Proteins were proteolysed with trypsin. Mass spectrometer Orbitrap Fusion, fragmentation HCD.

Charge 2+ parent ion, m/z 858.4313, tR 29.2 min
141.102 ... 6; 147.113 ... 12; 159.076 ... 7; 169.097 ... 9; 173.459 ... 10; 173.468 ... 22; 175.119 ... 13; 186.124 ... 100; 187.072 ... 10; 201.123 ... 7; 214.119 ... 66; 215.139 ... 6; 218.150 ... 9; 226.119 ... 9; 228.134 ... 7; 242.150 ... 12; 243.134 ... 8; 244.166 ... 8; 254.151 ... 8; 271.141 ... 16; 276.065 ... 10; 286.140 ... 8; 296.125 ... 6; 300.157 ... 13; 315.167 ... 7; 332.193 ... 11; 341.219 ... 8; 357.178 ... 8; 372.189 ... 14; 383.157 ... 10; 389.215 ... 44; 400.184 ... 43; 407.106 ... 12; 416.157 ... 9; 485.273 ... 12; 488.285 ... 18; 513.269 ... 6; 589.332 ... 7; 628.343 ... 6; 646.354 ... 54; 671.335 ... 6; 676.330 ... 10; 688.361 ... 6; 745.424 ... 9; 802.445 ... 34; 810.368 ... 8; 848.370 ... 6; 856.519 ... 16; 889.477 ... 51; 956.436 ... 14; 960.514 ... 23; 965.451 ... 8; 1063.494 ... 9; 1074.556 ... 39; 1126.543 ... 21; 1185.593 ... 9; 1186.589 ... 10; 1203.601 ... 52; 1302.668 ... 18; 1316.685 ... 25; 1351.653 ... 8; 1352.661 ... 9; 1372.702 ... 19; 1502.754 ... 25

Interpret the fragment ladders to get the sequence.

Taking the precursor at m/z 858.4313 with its charge of 2+, we get a neutral mass of 1714.848 Da.

y ions: C-terminus first, starting mass water plus a proton (19.018):
y1 147.113: +128.095 = K
y2 218.150: +71.037 = A
y3 332.193: +114.043 = N
y4 389.215: +57.022 = G
y5 488.285: +99.070 = V
y6 589.332: +101.047 = T
y7 646.354: +57.022 = G
y8 745.424: +99.070 = V
y9 802.445: +57.021 = G
y10 889.477: +87.032 = S
y11 960.514: +71.037 = A
y12 1074.556: +114.042 = N
y13 1203.601: +129.045 = E
y14 1316.685: +113.084 = L/I
y ion 1502.754: +186.069 = a gap that may be W, or A + D, or E + G (this step gives no order)
Subtract the last y ion from the whole peptide (MH+): 213.10 = a gap that may be N + V (this step gives no order)

In the b series, reading runs from the N-terminus and begins at a proton (1.007):
b2 214.119: +213.112 = a gap that may be G + R, or N + V (this step gives no order)
b3 271.141: +57.022 = G
b4 400.184: +129.043 = E
b5 513.269: +113.085 = L/I

These singly charged ions give only part of the sequence: [213.112 Da]GELENASGVGTVGNAK. Read L as L or I.

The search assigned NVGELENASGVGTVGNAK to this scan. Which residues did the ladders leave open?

NV accounts for the 213.112 gap (calc. 213.111).
Total: 1714.849 Da calculated, 1714.848 Da from the precursor.

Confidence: 0.99
Peaks accounted for: y1+ 147.113; internal-AS 159.076; a2+ 186.124; internal-GE 187.072; y2-NH3+ 201.123; b2+ 214.119; internal-EL-CO 215.139; y2+ 218.150; internal-EL 243.134; b3+ 271.141; internal-VGE 286.140; internal-GEL 300.157; y3-NH3+ 315.167; y3+ 332.193; internal-LEN 357.178; y4-NH3+ 372.189; b4-NH3+ 383.157; y4+ 389.215; b4+ 400.184; a5+ 485.273; y5+ 488.285; b5+ 513.269; y6+ 589.332; y7-H2O+ 628.343; y7+ 646.354; y8+ 745.424; y9+ 802.445; b8-NH3+ 810.368; y10+ 889.477; y11+ 960.514; y12+ 1074.556; y13-H2O+ 1185.593; y13-H2O+ iso1 1186.589; y13+ 1203.601; y14+ 1316.685; y16+ 1502.754